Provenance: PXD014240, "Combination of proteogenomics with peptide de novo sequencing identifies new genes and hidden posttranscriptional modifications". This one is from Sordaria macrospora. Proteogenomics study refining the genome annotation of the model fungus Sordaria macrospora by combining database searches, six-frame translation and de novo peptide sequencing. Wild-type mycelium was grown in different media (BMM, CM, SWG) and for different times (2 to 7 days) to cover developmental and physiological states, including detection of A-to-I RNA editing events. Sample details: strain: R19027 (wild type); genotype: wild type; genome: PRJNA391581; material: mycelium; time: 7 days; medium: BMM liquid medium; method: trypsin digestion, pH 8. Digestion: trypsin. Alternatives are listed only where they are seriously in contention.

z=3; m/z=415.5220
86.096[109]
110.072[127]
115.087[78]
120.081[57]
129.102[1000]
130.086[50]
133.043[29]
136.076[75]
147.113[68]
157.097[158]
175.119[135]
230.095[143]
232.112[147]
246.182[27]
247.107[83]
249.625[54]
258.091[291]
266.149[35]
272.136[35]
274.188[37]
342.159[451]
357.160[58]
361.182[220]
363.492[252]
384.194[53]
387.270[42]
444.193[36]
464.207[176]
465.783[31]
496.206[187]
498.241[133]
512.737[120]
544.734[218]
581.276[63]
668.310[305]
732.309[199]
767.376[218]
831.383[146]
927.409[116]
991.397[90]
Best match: GVPC(cam)VSM(ox)HGER
P(correct): 0.99
Modifications: carbamidomethylation on C4 and oxidation on M7
Chemical formula: C49H81N17O17S2
Precursor mass error: +0.3 ppm
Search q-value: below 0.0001
Species: Sordaria macrospora
Precursor neutral mass: 1243.544 Da
Fragment matches:
129.102: a2
668.310: y6-64
258.091: internal PC(cam)
363.492: y9(3+)
361.182: y3
544.734: y9(2+)
767.376: y7-64
732.309: y6
496.206: y8(2+)
464.207: y8-64(2+)
157.097: b2
831.383: y7
230.095: internal PC(cam)-28
175.119: y1
498.241: y4
110.072: immonium H
512.737: y9-64(2+)
927.409: y8-64
581.276: y5-64
357.160: internal VPC(cam)
249.625: y4(2+)
444.193: internal PC(cam)VS
133.043: immonium C(cam)